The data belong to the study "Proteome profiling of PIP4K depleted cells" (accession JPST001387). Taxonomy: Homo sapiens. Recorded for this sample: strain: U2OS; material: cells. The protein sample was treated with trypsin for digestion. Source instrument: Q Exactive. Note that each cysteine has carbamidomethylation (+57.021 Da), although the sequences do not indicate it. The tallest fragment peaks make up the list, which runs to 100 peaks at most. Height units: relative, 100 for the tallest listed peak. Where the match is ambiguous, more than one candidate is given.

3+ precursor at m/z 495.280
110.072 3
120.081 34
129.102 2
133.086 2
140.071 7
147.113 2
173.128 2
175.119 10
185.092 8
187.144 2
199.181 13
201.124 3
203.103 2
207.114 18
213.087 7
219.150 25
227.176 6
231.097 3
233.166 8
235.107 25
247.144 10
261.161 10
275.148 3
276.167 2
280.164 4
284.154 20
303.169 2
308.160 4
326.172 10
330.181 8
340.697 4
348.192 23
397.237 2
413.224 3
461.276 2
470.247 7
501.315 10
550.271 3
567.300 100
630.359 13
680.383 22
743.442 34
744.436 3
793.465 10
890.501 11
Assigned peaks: y1 +R (175.119), y2 +T (276.167), y3 +H (413.224), y3++ (207.114), y4 +G (470.247), y5 +P (567.300), y5++ (284.154), y6 +L (680.383), y6++ (340.697), y7 +L (793.465), y7++ (397.237), b2 +ET (231.097), y5-NH3 (550.271), y5-H2O++ (275.148), b2-H2O (213.087), b3-H2O (326.172), a2 (203.103), int. LS-CO (173.128), int. LL-CO (199.181), int. LS (201.124), int. LL (227.176), int. FL-CO (233.166), int. SF (235.107), int. FL (261.161), int. LSF-H2O (330.181), int. LSF (348.192), int. LLSF (461.276), Imm-H (110.072), Imm-F (120.081)
Likeliest peptide: ETLLSFLLPGHTR (confidence 99%)
Chemical formula: C68H110N18O19 | Monoisotopic mass: 1482.8195 Da | Intensity explained: 72% | Bond coverage: 8 of 12 | Organism: Homo sapiens